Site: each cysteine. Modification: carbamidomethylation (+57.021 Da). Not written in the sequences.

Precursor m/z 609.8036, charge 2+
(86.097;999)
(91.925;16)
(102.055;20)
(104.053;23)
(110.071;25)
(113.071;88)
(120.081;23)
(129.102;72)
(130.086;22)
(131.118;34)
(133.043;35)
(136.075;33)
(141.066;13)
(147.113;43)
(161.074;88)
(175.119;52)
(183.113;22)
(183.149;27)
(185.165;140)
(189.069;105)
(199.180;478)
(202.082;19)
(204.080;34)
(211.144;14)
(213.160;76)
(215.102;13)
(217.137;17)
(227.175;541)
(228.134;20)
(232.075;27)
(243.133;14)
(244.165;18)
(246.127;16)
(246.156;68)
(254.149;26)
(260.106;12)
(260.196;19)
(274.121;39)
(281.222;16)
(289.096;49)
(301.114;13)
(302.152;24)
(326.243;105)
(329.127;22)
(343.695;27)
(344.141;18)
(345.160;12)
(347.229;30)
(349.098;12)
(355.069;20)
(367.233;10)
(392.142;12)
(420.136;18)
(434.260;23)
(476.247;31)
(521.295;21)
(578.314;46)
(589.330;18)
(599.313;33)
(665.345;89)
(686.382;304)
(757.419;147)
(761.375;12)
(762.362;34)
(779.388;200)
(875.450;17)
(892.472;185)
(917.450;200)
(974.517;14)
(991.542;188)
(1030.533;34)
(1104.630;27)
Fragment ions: y1 175.119 | y2 246.156 | y4 476.247 | y5 589.330 | y6 686.382 | y6²⁺ 343.695 | y7 757.419 | y8 917.450 | y9 1030.533 | b2 189.069 | b3 302.152 | a2 161.074 | internal CAP 329.127 | internal ICA 345.160 | Imm-L/I 86.097 | Imm-E 102.055 | Imm-M 104.053 | Imm-C(cam) 133.043
Potential peptides:
  GMICAPITEAR	99%
Chemical formula: C50H87N15O16S2; Theoretical neutral mass: 1217.5897 Da; Backbone bonds with an ion: 8 of 10; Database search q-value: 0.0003; From protein: Riboflavin biosynthesis protein RibBA (ribBA, A3DBL8); Neutral mass: 1217.593 Da
Likely also present: ILVINSGSSSLK [z=2] - y1 147.113 | b2 227.175 | y2 260.196 | b3 326.243 | y3 347.229 | y4 434.260 | y5 521.295 | y6 578.314 | y7 665.345 | y8 779.388 | y9 892.472 | y10 991.542 | y11 1104.630

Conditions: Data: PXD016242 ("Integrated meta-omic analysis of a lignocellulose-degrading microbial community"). Conditions of this sample: organism: SEM1b microbial consortium (Ruminiclostridium thermocellum, Coprothermobacter proteolyticus, Methanothermobacter thermautotrophicus and others); material: cells from culture; medium: spruce cellulose medium; time: 13 h. Enzymatic digestion was performed using trypsin. Spectra were recorded on Q Exactive using HCD fragmentation.